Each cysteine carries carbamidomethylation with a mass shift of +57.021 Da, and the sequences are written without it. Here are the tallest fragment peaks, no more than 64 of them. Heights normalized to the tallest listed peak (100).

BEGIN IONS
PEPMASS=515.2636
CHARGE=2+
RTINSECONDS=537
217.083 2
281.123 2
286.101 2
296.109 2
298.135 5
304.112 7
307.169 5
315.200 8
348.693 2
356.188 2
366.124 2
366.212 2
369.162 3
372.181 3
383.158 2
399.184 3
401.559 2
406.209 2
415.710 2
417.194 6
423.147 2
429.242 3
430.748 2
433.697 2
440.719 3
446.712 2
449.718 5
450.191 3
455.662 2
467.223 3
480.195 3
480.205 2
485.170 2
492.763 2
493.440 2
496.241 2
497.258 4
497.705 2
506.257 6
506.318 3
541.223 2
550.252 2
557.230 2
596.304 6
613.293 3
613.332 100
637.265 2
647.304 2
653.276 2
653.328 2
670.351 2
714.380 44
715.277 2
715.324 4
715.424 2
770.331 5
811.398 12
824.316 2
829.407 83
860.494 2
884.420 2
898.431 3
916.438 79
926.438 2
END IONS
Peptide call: LSDTPSNPAK
Certainty: almost certain, 99%
Modifications: none | Calculated mass: 1028.5138 Da | Explained intensity: 81% | Bond coverage: 6 of 9 | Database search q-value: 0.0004 | Precursor neutral mass: 1028.513 Da
Assignments: 613.332 (y_6), 829.407 (y_8), 916.438 (y_9), 714.380 (y_7), 811.398 (y_8-H2O), 315.200 (y_3), 304.112 (internal SDT), 417.194 (b_4), 506.257 (precursor-H2O^2), 596.304 (y_6-NH3), 307.169 (y_6^2), 449.718 (y_9-H2O^2), 298.135 (b_3-H2O), 715.324 (b_7), 898.431 (y_9-H2O), 467.223 (internal PSNPA), 399.184 (b_4-H2O), 429.242 (y_4), 348.693 (y_7-H2O^2), 406.209 (y_8-H2O^2), 286.101 (internal SDT-H2O), 496.241 (b_5-H2O), 217.083 (internal DT)

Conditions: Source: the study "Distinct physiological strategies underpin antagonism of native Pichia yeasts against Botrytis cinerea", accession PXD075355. Species in the dataset: Pichia kudriavzevii and Pichia kluyveri. The study examines the physiological strategies by which native Pichia yeasts antagonise the grey mould fungus Botrytis cinerea. Proteomes of Pichia kluyveri and Pichia kudriavzevii grown in mono-culture were profiled by label-free proteomics; only one run per species is deposited here. Conditions of this sample: material: cells from culture; treatment: mono-culture. The digesting enzyme was trypsin. Data were collected on timsTOF Pro.